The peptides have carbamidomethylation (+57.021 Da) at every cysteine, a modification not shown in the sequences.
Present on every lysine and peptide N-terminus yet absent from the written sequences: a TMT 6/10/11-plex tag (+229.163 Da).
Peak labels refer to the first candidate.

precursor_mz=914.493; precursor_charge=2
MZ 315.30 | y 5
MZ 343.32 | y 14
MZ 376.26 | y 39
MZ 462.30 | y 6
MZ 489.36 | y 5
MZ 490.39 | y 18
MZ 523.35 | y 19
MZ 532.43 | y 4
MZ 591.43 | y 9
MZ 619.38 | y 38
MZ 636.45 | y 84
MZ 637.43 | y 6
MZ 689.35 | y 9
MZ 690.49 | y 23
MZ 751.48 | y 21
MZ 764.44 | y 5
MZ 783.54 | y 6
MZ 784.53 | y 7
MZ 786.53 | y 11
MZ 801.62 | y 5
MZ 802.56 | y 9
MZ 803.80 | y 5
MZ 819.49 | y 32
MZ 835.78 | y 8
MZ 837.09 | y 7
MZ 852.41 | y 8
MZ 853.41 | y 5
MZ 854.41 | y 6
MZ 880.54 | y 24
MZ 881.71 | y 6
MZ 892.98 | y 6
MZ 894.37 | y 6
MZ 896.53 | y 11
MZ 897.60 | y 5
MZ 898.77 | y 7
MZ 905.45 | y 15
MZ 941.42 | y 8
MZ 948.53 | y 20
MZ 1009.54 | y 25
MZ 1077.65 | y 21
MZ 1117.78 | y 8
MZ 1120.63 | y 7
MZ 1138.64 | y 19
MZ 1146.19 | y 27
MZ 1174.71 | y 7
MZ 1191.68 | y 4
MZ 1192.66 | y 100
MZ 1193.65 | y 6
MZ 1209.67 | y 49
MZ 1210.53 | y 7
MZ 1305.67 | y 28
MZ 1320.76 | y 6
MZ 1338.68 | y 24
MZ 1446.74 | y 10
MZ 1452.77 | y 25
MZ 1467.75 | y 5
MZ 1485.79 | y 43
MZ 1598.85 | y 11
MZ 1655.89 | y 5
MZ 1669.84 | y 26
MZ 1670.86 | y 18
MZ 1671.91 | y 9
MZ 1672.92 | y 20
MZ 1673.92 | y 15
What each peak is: a1 (315.30); b1 (343.32); y1 (376.26); a2 (462.30); b2 (490.39); y2 (523.35); a3 (591.43); b3 (619.38); y3 (636.45); y3 iso1 (637.43); b4 (690.49); y4 (751.48); b5-H2O (801.62); b5 (819.49); y5 (880.54); y5 iso1 (881.71); precursor-H2O++ (905.45); b6 (948.53); y6 (1009.54); b7 (1077.65); y7-H2O (1120.63); y7 (1138.64); b8-H2O (1174.71); y8-H2O (1191.68); b8 (1192.66); b8 iso1 (1193.65); y8 (1209.67); y8 iso1 (1210.53); b9 (1305.67); y9-H2O (1320.76); y9 (1338.68); b10 (1452.77); y10-H2O (1467.75); y10 (1485.79)
Interpretation: LFEAEEQ[Deamidated]DLFK (prob. 0.99)
Matched intensity: 73%
Cleavages seen: 10 of 10
From protein: EH domain-containing protein 1 (EHD1, Q9H4M9)
Organism: Homo sapiens
Residues whose order the peaks leave open: none

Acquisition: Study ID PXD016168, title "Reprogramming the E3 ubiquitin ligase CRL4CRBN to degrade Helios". Source species: Homo sapiens. Sample details: run type: fraction series; strain: Jurkat; material: cells; health: T-cell acute lymphoblastic leukemia cell line; time: 4 hours; tmt channels: vehicle (DMSO) x3, ALV1 1 µM, ALV2 1 µM; fraction: 23. Digest: trypsin. The spectra come from Orbitrap Fusion Lumos, and fragmentation was by CID. Low-resolution MS/MS; allow 0.5 m/z on fragment masses.